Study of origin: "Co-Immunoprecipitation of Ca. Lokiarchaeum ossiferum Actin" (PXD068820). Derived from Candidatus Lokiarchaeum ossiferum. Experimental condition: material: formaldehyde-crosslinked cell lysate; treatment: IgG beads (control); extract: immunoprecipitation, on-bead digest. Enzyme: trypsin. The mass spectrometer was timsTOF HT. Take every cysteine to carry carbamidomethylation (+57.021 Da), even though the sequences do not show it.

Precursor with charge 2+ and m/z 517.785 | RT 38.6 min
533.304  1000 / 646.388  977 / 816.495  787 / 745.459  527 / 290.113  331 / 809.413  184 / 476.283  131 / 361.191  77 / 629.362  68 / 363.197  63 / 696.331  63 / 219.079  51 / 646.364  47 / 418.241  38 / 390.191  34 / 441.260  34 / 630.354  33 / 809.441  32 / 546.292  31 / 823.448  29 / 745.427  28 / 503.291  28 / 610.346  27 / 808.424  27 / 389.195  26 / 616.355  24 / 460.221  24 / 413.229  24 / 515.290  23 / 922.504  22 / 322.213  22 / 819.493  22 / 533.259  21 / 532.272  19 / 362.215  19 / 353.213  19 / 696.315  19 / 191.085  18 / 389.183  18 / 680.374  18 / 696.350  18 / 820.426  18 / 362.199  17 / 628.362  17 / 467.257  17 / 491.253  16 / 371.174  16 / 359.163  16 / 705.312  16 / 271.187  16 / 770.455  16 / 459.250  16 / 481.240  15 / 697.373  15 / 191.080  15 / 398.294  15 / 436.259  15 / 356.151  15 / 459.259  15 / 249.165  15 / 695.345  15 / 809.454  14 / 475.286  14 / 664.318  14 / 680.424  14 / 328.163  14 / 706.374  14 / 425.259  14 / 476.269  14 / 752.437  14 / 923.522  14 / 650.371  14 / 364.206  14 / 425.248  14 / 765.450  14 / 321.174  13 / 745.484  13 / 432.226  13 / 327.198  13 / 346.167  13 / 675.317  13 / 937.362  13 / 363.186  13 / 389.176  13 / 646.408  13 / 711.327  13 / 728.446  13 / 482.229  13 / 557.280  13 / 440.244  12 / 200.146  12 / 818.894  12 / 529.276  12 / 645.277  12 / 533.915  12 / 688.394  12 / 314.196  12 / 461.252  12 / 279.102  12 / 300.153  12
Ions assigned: 191.085 a2, 219.079 b2, 290.113 b3, 346.167 y3-NH3, 361.191 a4, 363.197 y3, 371.174 b4-H2O, 389.183 b4, 459.259 y4-NH3, 476.283 y4, 515.290 y5-H2O, 533.304 y5, 629.362 y6-NH3, 646.388 y6, 745.459 y7, 816.495 y8
Plausible peptides:
* SMAVIGLSTR | 0.99
Modifications: none
Monoisotopic mass: 1033.5590 Da
Intensity explained: 71%
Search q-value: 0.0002
Source protein: Acetate--CoA ligase [ADP-forming] II subunit alpha (NEF87_004163, A0ABY6HWH2)
Position in protein: 19-28
Organism: Candidatus Lokiarchaeum
Order not fixed by the main ion series: S1-M2, S8-R10